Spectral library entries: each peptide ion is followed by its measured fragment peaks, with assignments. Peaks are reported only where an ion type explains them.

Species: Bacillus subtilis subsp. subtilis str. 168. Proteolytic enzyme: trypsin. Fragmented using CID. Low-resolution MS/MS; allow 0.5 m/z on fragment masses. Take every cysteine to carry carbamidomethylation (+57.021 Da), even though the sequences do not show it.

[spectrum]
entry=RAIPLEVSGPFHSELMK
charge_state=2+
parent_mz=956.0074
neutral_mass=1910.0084
Product m/z        relative abundance ion
1571.98            85                 y14 isotope
1570.94            137                y14
1520.86            87                 b14
1305.90            174                b12 isotope
1304.88            266                b12
1232.81            114                y11 isotope
1231.68            117                y11
1168.76            155                b11 isotope
1167.72            220                b11
1132.60            96                 y10
1045.57            110                y9
947.04             105                prec-H2O^2+
923.62             131                b9
883.29             670                b16^2+
866.46             280                b8
848.49             103                b8-H2O
817.68             999                b15^2+
779.59             124                b7
761.19             962                b14^2+
752.09             603                b14-H2O^2+
744.46             103                y6
681.52             132                b6 isotope
680.50             270                b6
607.39             115                y5
Probability correct: 99%

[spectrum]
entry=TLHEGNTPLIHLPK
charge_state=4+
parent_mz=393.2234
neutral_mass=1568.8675
Product m/z        relative abundance ion
652.31             64                 b6
494.24             103                y4
490.51             269                y13^3+
459.97             208                y8^2+
452.70             232                y12^3+
409.40             999                y7^2+
377.27             165                b7^2+
368.40             247                b7-H2O^2+
357.23             72                 y3
352.33             56                 b3
244.18             67                 y2
215.09             52                 b2
187.17             111                a2
Probability correct: 99%

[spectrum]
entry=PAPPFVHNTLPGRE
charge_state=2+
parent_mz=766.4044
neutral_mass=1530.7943
Product m/z        relative abundance ion
1075.63            13                 b10 isotope
1074.60            29                 b10
924.55             14                 y8 isotope
923.46             28                 y8
718.12             26                 y13^2+
682.58             999                y12^2+
458.23             46                 y4
Probability correct: 99%